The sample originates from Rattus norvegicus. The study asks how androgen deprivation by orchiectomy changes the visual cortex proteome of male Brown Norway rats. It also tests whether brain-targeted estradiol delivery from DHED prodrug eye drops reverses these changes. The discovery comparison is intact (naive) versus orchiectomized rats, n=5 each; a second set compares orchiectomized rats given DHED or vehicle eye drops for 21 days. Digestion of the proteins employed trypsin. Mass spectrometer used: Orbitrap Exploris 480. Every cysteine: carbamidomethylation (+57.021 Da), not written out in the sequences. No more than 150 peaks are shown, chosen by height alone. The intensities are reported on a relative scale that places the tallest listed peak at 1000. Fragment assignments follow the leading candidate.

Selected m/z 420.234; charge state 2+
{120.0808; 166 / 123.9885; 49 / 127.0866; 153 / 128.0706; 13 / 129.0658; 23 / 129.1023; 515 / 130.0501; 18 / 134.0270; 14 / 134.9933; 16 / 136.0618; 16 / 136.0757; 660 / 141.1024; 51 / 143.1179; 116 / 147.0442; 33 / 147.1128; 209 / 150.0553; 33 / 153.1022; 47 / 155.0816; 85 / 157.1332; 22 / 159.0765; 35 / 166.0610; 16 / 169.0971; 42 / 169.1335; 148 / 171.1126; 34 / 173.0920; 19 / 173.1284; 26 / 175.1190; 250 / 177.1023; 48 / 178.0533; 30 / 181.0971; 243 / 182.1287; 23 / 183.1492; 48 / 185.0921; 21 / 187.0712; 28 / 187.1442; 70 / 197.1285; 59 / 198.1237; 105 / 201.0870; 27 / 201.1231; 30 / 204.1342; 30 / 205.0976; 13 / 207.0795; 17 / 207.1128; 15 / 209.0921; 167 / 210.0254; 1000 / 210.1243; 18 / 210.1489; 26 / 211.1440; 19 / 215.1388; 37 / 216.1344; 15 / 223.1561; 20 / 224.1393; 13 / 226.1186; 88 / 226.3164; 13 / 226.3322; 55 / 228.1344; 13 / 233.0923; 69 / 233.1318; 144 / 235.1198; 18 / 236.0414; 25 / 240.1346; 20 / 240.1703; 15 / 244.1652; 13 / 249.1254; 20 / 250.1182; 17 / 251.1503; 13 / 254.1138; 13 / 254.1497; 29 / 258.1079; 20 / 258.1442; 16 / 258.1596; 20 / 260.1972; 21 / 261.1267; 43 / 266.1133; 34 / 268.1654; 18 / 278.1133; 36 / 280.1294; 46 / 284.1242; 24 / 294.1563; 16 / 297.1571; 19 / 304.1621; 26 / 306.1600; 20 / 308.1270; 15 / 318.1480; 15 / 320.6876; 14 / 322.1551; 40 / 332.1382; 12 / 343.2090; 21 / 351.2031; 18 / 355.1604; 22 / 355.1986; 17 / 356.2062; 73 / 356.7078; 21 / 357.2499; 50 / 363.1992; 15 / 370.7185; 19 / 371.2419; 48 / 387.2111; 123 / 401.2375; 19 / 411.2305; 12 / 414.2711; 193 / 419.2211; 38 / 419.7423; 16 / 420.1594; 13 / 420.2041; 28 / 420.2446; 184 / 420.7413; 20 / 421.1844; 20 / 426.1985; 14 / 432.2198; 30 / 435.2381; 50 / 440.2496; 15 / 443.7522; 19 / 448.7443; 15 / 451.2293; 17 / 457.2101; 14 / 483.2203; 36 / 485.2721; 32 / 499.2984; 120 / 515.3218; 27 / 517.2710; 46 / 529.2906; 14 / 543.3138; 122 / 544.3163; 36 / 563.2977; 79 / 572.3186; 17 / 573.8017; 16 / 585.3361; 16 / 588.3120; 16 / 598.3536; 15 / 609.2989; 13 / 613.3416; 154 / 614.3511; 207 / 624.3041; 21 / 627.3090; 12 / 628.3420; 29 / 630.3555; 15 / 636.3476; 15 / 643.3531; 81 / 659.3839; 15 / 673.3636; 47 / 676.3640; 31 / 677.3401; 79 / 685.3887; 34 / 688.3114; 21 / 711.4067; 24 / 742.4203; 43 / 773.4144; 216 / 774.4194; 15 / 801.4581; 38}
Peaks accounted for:
ion	m/z
y1+ +K	147.1128
y2+ +L	260.1972
y3+ +P	357.2499
y4+ +G	414.2711
y5+ +E	543.3138
y6+ +A	614.3511
y7+ +P	711.4067
y7++	356.2062
b2+ +QP	226.1186
b3+ +A	297.1571
b4+ +E	426.1985
b5+ +G	483.2203
y1-H2O+	129.1023
b2-NH3+	209.0921
b3-NH3+	280.1294
a2+	198.1237
prec-H2O++	411.2305
y7++ isotope	356.7078
y5+ isotope	544.3163
Candidates, best first:
- QPAEGPLK (0.70)
- QAPEGPLK (0.05)
- anything else (0.25)
The order of two neighbouring residues is in doubt.